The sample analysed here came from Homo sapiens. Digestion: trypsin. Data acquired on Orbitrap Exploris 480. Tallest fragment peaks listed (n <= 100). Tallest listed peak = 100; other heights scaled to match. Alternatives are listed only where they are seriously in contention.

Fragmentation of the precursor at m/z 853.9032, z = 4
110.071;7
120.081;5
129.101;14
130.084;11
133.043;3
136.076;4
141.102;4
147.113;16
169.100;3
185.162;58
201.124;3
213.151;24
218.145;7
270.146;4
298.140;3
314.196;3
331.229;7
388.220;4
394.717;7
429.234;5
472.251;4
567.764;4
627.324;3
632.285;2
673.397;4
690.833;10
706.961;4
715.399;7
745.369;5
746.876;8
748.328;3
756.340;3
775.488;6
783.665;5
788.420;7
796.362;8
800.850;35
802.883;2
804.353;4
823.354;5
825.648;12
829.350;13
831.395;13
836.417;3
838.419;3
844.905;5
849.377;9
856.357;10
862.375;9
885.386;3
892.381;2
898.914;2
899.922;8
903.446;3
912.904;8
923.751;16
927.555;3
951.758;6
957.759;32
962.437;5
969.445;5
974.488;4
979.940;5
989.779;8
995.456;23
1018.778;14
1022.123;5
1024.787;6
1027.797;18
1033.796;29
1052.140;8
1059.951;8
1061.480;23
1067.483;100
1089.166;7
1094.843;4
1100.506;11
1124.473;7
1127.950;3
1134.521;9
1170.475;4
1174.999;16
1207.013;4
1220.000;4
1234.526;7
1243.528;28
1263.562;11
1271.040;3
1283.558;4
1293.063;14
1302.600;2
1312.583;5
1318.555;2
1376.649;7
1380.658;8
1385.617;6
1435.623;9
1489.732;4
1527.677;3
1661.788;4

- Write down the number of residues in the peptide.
  Peptide length = 29 residues.

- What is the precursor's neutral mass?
  Subtract 1.00728 from the m/z and multiply the result by 4: 3411.584 Da.

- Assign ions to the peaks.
  y1 at 147.113 | y3 at 331.229 | y6 at 673.397 | y7 at 788.420 | y7++ at 394.717 | y8 at 903.446 | y9 at 974.488 | y10 at 1134.521 | y10++ at 567.764 | y11 at 1263.562 | y11++ at 632.285 | y12 at 1376.649 | y13 at 1489.732 | y13++ at 745.369 | y14++ at 802.883 | y15 at 1661.788 | y15++ at 831.395 | y16++ at 899.922 | y17++ at 979.940 | y18++ at 1059.951 | y18+++ at 706.961 | y19++ at 1124.473 | y20++ at 1174.999 | y20+++ at 783.665 | y21++ at 1243.528 | y21+++ at 829.350 | y22++ at 1293.063 | y22+++ at 862.375 | y23++ at 1385.617 | y24+++ at 957.759 | y25+++ at 995.456 | y26+++ at 1033.796 | y27+++ at 1067.483 | y28+++ at 1100.506 | b4 at 429.234 | b8 at 927.555 | b16++ at 962.437 | b25+++ at 989.779 | y1-H2O at 129.101 | y1-NH3 at 130.084 | y2-NH3 at 201.124 | y21-H2O++ at 1234.526 | a2 at 185.162 | imm H at 110.071 | imm C(cam) at 133.043

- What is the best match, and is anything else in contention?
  {"LVTDLTK[+57.0215]VHTEC[+57.0215]C[+57.0215]HGDLLEC[+57.0215]ADDRADLAK": "85%"}

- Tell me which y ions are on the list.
  y1, y3, y6, y7, y8, y9, y10, y11, y12, y13, y14, y15, y16, y17, y18, y19, y20, y21, y22, y23, y24, y25, y26, y27 and y28.